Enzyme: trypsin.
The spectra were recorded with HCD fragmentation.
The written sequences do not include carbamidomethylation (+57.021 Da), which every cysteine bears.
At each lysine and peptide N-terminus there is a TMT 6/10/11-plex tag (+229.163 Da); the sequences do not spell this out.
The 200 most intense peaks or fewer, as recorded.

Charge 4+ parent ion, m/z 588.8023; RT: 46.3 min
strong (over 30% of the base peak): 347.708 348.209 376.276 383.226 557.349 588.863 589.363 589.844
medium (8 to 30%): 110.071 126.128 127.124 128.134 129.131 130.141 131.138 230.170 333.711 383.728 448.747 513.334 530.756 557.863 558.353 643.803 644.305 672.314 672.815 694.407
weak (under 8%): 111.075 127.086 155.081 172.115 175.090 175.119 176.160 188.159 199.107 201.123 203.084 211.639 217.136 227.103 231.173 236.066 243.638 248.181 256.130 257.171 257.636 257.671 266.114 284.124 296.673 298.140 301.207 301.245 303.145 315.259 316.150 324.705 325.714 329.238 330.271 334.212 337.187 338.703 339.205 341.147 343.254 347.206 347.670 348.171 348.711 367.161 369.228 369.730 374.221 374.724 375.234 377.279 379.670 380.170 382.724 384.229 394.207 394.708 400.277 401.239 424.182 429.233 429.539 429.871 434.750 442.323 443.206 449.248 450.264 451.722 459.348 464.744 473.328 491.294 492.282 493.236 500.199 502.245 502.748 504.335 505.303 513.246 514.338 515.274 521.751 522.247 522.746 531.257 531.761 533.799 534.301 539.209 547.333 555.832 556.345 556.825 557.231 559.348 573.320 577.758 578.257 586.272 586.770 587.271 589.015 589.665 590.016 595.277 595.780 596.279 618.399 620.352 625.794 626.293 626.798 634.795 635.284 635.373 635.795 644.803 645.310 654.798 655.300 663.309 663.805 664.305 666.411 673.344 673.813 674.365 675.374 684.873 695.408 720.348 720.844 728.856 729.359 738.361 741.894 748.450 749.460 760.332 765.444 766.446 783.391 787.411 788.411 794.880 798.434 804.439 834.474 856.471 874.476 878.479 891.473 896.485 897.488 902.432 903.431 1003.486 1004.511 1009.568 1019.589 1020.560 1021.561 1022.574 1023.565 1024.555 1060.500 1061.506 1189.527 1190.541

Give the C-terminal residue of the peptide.
Lysine, K.

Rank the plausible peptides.
1. VLDHAMIGPEGTDNCHK, confident

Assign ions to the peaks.
347.708	b4^2
557.349	b3
383.226	b5^2
348.209	b4^2 isotope
376.276	y1
110.071	immonium H
383.728	b5^2 isotope
230.170	whole tag
672.314	y10^2
513.334	y2
672.815	y10^2 isotope
558.353	b3 isotope
643.803	y9^2
131.138	reporter
530.756	y7^2
644.305	y9^2 isotope
448.747	b6^2
130.141	reporter
128.134	reporter
127.124	reporter
694.407	b4
126.128	reporter
129.131	reporter
663.805	y10-NH3^2
787.411	y4
765.444	b5
531.257	y7^2 isotope
449.248	b6^2 isotope
338.703	b4-H2O^2
348.711	b4^2 2nd isotope
377.279	y1 isotope
663.309	y10-H2O^2
284.124	GPE internal
155.081	GP internal
127.086	GP-CO internal
1060.500	y7
257.171	y2^2
514.338	y2 isotope
586.272	y8-H2O^2
384.229	b5^2 2nd isotope
329.238	b1
728.856	y11^2
595.277	y8^2
442.323	b2
902.432	y5
337.187	y3^2
227.103	PE internal
896.485	b6
374.221	b5-H2O^2
522.247	y7-NH3^2
664.305	y10-NH3^2 isotope
586.770	y8-H2O^2 isotope
394.207	y4^2
729.359	y11^2 isotope
521.751	y7-H2O^2
644.803	y9^2 2nd isotope
199.107	PE-CO internal
766.446	b5 isotope
695.408	b4 isotope
500.199	PEGTD internal
634.795	y9-H2O^2
1061.506	y7 isotope
788.411	y4 isotope
533.799	b8^2
1003.486	y6
502.245	y6^2
339.205	b4-H2O^2 isotope
451.722	y5^2
635.284	y9-NH3^2
394.708	y4^2 isotope
531.761	y7^2 2nd isotope
534.301	b8^2 isotope
897.488	b6 isotope
595.780	y8^2 isotope
374.724	b5-H2O^2 isotope
903.431	y5 isotope
666.411	a4
429.539	y9^3
720.348	y11-NH3^2
1009.568	b7
720.844	y11-NH3^2 isotope
301.245	a1
203.084	AM internal
878.479	b6-H2O
266.114	GPE-H2O internal
502.748	y6^2 isotope
231.173	whole tag isotope
573.320	b9-H2O^2
111.075	immonium H isotope
257.671	y2^2 isotope
645.310	y9^2 3rd isotope
175.090	AM-CO internal
429.871	y9^3 isotope
783.391	b13^2
493.236	y6-H2O^2
443.206	y5-NH3^2
596.279	y8^2 2nd isotope
341.147	GPEG internal
587.271	y8-H2O^2 2nd isotope
522.746	y7-NH3^2 isotope